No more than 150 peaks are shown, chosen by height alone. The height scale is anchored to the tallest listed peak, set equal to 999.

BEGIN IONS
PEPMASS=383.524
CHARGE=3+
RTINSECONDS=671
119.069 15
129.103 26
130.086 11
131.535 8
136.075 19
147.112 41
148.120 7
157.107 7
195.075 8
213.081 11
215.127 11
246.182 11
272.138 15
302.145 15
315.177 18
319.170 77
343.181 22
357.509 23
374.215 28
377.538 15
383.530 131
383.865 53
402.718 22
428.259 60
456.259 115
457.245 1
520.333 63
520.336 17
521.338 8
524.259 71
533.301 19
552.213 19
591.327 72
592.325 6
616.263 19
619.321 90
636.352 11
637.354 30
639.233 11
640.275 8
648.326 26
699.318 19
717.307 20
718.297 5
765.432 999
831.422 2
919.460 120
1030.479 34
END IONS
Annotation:
  157.107 y1-18
  302.145 y3-17
  319.170 y3
  402.718 y7(2+)
  524.259 y9(2+)
  533.301 y5
  616.263 b5
  648.326 y6
  717.307 b6
  919.460 y8
  1030.479 y9-17
Assignment: TQDRDTLSGR, 99%
Calculated monoisotopic mass: 1147.5582 Da | Cleavages seen: 7 of 9 | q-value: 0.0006 | Measured neutral mass: 1147.550 Da | Order not fixed by the main ion series: S8-R10

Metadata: Proteins were digested with trypsin.